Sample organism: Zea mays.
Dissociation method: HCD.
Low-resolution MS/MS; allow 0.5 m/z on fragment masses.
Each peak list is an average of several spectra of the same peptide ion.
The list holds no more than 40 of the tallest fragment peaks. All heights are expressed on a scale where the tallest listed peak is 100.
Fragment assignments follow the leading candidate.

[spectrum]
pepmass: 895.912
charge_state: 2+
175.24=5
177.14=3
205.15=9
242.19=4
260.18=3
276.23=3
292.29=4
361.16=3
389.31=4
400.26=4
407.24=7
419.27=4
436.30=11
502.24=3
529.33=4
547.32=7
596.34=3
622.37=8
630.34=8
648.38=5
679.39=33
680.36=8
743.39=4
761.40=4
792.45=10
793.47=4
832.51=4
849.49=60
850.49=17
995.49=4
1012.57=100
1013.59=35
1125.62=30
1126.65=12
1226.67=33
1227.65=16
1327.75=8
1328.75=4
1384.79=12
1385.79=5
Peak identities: 175.24: y1 +R, 276.23: y2 +T, 436.30: y3 +C(cam), 622.37: y4 +W, 679.39: y5 +G, 792.45: y6 +L, 849.49: y7 +G, 1012.57: y8 +Y, 1125.62: y9 +I, 1226.67: y10 +T, 1384.79: y12 +GT, 205.15: b2 +FG, 292.29: b3 +S, 407.24: b4 +D, 419.27: y3-NH3, 832.51: y7-NH3, 995.49: y8-NH3, 389.31: b4-H2O, 547.32: b6-H2O, 648.38: b7-H2O, 761.40: b8-H2O, 177.14: a2, 680.36: y5 M+1, 793.47: y6 M+1, 850.49: y7 M+1, 1013.59: y8 M+1, 1126.65: y9 M+1, 1227.65: y10 M+1, 1385.79: y12 M+1
Peptide matches:
- FGSDGTTIYGLGWC(cam)TR - 99%
Elemental formula: C79H115N21O25S
Explained intensity: 90%
Backbone bonds with an ion: 13 of 15
Order taken from the database: F1-G2, G5-T6